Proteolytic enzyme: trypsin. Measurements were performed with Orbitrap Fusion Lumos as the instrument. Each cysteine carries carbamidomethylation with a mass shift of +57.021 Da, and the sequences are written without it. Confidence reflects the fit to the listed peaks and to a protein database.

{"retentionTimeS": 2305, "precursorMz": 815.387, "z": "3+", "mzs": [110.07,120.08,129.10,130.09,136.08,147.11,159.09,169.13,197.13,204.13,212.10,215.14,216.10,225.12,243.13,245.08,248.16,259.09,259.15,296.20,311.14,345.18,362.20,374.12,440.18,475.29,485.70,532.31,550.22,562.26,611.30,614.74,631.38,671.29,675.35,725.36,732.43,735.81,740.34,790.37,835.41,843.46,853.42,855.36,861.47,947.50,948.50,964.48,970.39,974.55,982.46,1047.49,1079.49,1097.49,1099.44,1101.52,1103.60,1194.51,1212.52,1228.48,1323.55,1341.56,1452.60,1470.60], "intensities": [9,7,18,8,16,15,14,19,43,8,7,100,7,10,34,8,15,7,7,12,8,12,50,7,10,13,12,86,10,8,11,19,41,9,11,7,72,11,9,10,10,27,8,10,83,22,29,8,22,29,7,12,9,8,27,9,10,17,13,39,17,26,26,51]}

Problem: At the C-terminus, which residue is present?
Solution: K, that is, lysine.

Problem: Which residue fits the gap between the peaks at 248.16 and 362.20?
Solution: Between the peaks lies a gap of 114.04, matching asparagine (N), for which the residue mass is 114.04.

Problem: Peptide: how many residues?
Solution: Residue count: 21.

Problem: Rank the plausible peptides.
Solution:
1) EIPTHFQEDDEEIETVGINTK 0.99

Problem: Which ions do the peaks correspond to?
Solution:
147.11 → y1+
248.16 → y2+
362.20 → y3+
475.29 → y4+
532.31 → y5+
631.38 → y6+
732.43 → y7+
861.47 → y8+
974.55 → y9+
1103.60 → y10+
1101.52 → y19++
243.13 → b2+
725.36 → b6+
853.42 → b7+
982.46 → b8+
1097.49 → b9+
1212.52 → b10+
1341.56 → b11+
671.29 → b11++
1470.60 → b12+
735.81 → b12++
129.10 → y1-H2O+
130.09 → y1-NH3+
345.18 → y3-NH3+
843.46 → y8-H2O+
225.12 → b2-H2O+
835.41 → b7-H2O+
1079.49 → b9-H2O+
1194.51 → b10-H2O+
1323.55 → b11-H2O+
1452.60 → b12-H2O+
215.14 → a2+
216.10 → internal NT
245.08 → internal ED
259.09 → internal EE
374.12 → internal DEE
611.30 → internal PTHFQ
740.34 → internal PTHFQE
110.07 → immonium H
120.08 → immonium F